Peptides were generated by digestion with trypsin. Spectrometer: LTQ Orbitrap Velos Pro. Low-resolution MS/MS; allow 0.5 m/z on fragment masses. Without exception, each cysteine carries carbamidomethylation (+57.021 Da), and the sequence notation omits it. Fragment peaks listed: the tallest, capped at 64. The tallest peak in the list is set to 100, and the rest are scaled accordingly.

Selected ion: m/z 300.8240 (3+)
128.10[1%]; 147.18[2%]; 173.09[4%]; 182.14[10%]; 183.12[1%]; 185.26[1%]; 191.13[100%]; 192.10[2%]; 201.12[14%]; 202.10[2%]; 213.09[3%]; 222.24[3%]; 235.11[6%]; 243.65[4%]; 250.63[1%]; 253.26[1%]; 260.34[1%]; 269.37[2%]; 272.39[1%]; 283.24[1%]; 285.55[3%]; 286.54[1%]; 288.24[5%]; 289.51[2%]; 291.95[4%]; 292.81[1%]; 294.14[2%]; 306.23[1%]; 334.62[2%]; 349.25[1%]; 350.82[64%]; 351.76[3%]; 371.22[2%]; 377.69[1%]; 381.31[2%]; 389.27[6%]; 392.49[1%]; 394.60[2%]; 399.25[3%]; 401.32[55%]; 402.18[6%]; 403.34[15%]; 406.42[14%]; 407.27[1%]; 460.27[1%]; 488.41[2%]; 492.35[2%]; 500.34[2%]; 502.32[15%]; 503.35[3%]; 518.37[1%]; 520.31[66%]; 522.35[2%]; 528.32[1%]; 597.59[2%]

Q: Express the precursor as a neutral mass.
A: It is 899.450 Da, since (m/z − 1.00728) × 3 gives that value.

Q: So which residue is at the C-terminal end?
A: Lysine (K)

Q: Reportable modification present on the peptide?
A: None.

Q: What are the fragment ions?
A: {"173.09": "a2", "191.13": "y3^2", "201.12": "b2", "350.82": "y6^2", "401.32": "y7^2", "502.32": "b5-H2O", "503.35": "b5-H2O M+1", "520.31": "b5"}

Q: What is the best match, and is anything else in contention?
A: VTGFDPHK
Chance of being right: 85%

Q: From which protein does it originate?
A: L-lactate dehydrogenase (ldh, O52354, Mycoplasmoides gallisepticum), residues 138 to 145 (shared; other genes: 1).